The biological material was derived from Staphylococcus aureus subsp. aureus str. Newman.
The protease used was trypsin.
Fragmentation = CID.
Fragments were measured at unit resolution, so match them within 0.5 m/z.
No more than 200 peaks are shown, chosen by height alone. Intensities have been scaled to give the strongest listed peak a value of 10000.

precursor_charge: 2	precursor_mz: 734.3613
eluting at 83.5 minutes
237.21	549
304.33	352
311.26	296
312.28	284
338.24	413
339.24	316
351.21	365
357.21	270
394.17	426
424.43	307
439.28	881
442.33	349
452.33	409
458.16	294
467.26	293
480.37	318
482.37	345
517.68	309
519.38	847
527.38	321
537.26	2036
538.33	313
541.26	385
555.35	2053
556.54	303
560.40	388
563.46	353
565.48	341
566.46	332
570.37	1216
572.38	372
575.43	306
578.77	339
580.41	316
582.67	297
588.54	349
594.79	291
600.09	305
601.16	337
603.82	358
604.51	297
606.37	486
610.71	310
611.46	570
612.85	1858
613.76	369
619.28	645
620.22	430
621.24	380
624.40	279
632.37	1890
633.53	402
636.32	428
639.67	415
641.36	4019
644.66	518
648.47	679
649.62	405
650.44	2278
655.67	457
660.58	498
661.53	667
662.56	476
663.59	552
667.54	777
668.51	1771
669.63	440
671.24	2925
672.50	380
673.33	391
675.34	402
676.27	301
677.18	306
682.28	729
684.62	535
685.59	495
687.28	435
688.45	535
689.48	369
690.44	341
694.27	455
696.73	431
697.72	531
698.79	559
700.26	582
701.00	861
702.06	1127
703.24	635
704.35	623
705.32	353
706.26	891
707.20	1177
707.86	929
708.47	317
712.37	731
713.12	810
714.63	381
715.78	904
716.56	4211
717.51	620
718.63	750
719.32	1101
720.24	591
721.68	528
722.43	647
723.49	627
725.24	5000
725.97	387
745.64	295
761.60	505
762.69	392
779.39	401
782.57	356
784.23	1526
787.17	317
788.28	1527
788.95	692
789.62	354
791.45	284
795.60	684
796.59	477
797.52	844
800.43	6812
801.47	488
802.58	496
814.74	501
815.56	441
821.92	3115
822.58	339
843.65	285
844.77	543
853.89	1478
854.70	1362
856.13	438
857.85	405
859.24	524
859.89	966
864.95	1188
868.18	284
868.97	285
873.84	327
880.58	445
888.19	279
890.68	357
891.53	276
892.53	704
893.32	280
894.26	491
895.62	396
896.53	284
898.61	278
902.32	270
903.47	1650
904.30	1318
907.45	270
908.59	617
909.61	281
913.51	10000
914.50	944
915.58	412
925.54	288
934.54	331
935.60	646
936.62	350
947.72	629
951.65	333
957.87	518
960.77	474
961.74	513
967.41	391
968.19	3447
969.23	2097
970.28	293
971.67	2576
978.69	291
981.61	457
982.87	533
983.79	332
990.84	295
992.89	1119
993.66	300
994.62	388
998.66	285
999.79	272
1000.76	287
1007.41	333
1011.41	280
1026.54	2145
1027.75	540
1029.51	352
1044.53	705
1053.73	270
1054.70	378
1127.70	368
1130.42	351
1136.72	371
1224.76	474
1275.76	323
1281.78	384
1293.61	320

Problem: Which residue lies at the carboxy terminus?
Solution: Arginine, symbol R.

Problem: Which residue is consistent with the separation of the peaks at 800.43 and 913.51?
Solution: Observed difference: 113.08. Matching residue: leucine or isoleucine (L/I). Residue mass: 113.08.

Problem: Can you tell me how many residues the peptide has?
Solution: Residue count: 13.

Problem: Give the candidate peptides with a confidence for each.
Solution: GEGPTLIETMTYR - 99%

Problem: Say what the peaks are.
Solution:
y7: 913.51
y6: 800.43
parent-H2O(2+): 725.24
y11(2+): 641.36
y5: 671.24
b7-H2O: 650.44
y8: 1026.54
b6: 555.35
b6-H2O: 537.26
y11-H2O(2+): 632.37
y10(2+): 612.85
b7: 668.51
y4: 570.37
y7+i: 914.50
y12(2+): 706.26
y3: 439.28
b8: 797.52
y6+i: 801.47
b7+i: 669.63
y2: 338.24
b10: 1029.51
b5: 442.33
b12: 1293.61
b6-H2O+i: 538.33
b6+i: 556.54

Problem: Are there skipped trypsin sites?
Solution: None were missed.

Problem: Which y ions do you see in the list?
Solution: y2, y3, y4, y5, y6, y7, y8, y10, y11 and y12.

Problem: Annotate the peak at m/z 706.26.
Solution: m/z 706.26 is labelled y12(2+), which refers to the last 12 residues (EGPTLIETMTYR), charge 2+.